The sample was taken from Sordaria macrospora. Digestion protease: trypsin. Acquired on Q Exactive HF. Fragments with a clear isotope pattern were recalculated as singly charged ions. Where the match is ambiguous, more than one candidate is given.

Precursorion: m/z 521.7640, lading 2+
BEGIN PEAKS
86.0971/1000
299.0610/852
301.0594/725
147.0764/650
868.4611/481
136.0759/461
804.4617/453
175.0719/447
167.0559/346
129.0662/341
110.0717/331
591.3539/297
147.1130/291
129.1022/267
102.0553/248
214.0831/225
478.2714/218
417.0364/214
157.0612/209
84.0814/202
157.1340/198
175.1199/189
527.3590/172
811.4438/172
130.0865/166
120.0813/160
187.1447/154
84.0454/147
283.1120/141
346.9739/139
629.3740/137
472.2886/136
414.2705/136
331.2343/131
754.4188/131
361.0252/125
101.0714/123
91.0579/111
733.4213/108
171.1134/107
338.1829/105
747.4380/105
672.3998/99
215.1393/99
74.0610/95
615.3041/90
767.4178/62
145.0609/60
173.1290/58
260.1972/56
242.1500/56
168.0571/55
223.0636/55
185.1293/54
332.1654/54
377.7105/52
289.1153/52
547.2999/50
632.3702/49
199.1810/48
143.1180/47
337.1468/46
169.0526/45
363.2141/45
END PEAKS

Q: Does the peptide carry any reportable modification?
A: Yes. On the peptide: oxidation on M7.

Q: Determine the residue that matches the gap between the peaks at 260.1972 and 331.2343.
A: Gap: 71.0371 | Match: alanine (A) | Residue mass: 71.0371

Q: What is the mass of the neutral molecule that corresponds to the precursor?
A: The expression (m/z − 1.00728) × 2 evaluates to 1041.513 Da.

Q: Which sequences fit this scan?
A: SSGGYIM[Oxidation]ALK
Est. probability: 99%

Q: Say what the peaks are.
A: 84.0814 -> immonium K-NH3 | 86.0971 -> immonium L/I | 129.1022 -> y1-H2O | 130.0865 -> y1-NH3 | 136.0759 -> immonium Y | 147.0764 -> a2 | 147.1130 -> y1 | 157.0612 -> b2-H2O | 175.0719 -> b2 | 214.0831 -> b3-H2O | 260.1972 -> y2 | 289.1153 -> b4 | 331.2343 -> y3 | 332.1654 -> int IM[Oxidation]A | 377.7105 -> y6^2 | 414.2705 -> y4-CH4SO | 478.2714 -> y4 | 527.3590 -> y5-CH4SO | 591.3539 -> y5 | 747.4380 -> y7-CH4SO | 754.4188 -> y6 | 804.4617 -> y8-CH4SO | 811.4438 -> y7 | 868.4611 -> y8

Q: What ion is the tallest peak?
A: The peak at m/z 86.0971 is immonium L/I: the immonium ion of leucine or isoleucine.